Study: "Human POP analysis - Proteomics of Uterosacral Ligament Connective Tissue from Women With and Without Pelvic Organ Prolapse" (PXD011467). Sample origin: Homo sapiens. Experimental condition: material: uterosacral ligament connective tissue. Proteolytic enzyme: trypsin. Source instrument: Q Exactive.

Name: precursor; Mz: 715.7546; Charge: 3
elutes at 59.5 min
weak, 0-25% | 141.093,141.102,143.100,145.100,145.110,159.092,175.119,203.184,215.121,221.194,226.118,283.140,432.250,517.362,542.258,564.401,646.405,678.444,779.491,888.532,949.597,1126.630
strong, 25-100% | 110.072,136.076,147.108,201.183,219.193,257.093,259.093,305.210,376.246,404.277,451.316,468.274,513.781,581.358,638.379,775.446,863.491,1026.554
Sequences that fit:
  [iTRAQ8plex]-YLGPQYVAGITNLK[iTRAQ8plex]	0.99
PTMs: an iTRAQ 8-plex tag on the N-terminus and an iTRAQ 8-plex tag on K14 | Calculated mass: 2144.2455 Da | Bonds covered: 10 of 13 | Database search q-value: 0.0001 | Protein: Lactotransferrin (LTF, P02788) | Location: 681-694 | Species: Homo sapiens | Observed mass: 2144.242 Da
Fragment ions:
Y immonium	136.076
int(GPQ)	283.140
whole tag	305.210
y1+	451.316
b1+	468.274
y2+	564.401
b2+	581.358
b3+	638.379
y3+	678.444
y4+	779.491
b5+	863.491
y6+	949.597
b6+	1026.554